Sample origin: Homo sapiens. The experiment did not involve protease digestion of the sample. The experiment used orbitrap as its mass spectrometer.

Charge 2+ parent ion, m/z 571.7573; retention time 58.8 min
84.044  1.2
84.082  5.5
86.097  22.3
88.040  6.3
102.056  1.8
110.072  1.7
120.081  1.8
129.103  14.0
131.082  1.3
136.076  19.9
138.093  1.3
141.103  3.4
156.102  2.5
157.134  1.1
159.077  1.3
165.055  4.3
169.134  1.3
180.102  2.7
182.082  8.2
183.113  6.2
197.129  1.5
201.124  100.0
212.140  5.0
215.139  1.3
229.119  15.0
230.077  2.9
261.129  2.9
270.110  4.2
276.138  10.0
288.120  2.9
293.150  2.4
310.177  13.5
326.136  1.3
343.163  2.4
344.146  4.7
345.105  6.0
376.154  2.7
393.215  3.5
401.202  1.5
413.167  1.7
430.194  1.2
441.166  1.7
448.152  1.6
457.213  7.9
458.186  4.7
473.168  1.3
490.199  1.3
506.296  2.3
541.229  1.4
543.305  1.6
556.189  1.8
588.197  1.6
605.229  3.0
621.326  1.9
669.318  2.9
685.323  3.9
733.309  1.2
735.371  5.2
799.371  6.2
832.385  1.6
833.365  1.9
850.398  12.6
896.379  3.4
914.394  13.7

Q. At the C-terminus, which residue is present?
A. The residue is tyrosine (Y).

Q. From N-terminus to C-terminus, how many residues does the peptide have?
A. A total of 9 residues.

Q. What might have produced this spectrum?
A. DLDNDLM(ox)KY
Estimated probability: 99%

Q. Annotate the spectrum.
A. {"84.08": "Imm-K-NH3", "86.10": "Imm-L/I", "88.04": "a1", "136.08": "Imm-Y", "182.08": "y1", "201.12": "a2", "229.12": "b2", "230.08": "internal-DN", "261.13": "internal-LM(ox)", "276.14": "internal-M(ox)K", "293.15": "y2-NH3", "310.18": "y2", "326.14": "b3-H2O", "343.16": "y5++", "344.15": "b3", "345.11": "internal-DND", "376.15": "internal-DLM(ox)", "393.22": "y3-CH4SO", "430.19": "a4", "441.17": "b4-NH3", "457.21": "y3", "458.19": "b4", "490.20": "internal-NDLM(ox)", "506.30": "y4-CH4SO", "556.19": "b5-NH3", "621.33": "y5-CH4SO", "685.32": "y5", "735.37": "y6-CH4SO", "799.37": "y6", "850.40": "y7-CH4SO", "896.38": "y7-H2O", "914.39": "y7"}

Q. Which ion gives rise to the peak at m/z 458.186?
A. What appears at m/z 458.186 is b4, namely the first 4 residues (DLDN), charge 1+.

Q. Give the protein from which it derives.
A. Intraflagellar transport protein 43 homolog (IFT43, Q96FT9), residues 134 to 142.

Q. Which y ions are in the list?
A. y1, y2, y3, y5, y6 and y7.